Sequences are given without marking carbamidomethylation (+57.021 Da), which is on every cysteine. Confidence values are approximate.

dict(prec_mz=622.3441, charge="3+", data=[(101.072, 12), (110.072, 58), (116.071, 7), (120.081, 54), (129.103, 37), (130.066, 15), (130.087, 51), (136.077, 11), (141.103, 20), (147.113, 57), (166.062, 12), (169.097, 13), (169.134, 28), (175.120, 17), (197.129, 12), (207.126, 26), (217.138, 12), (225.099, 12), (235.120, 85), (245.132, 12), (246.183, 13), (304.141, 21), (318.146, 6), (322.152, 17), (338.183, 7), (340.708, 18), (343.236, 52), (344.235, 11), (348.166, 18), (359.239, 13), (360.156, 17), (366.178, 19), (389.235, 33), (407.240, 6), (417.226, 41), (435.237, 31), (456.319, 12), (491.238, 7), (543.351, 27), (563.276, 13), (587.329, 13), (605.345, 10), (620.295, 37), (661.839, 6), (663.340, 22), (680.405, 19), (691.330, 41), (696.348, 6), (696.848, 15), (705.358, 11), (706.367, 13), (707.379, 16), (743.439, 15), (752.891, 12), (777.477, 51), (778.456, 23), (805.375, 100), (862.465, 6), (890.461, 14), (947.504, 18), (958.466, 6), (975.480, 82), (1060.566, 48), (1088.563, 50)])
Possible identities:
1) RGYWGANLGLPHSLPVK: 99%
PTMs: none
Calculated mass: 1864.0108 Da
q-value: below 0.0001
From protein: Small ribosomal subunit protein uS5 (NCU06047, Q7S503)
Residues: 151-167
Neutral mass: 1864.010 Da
Order taken from the database: R1-W4, L8-G9
Peak identities:
147.11: y1
246.18: y2
343.24: y3
456.32: y4
543.35: y5
680.41: y6
340.71: y6²⁺
389.24: y7²⁺
563.28: b4
620.30: b5
691.33: b6
805.38: b7
975.48: b9
1088.56: b10
661.84: b12²⁺
705.36: b13²⁺
129.10: y1-H2O
130.09: y1-NH3
696.35: b13-H2O²⁺
696.85: b13-NH3²⁺
752.89: b14-H2O²⁺
663.34: a6
1060.57: a10
169.13: int PV-CO
197.13: int PV
207.13: int PH-CO
225.10: int HS
235.12: int PH
304.14: int PHS-H2O
322.15: int PHS
338.18: int HSL
435.24: int LPHS
110.07: H immonium
136.08: Y immonium

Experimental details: Source species: Neurospora crassa. Sample details: strain: FGSC 2489; genotype: wild type; medium: Vogel's salts, pre-grown on 2% sucrose; treatment: D-xylose; dose: 2 mM; time: 2 minute. The enzyme used for digestion was trypsin. The instrument in this experiment was Q Exactive.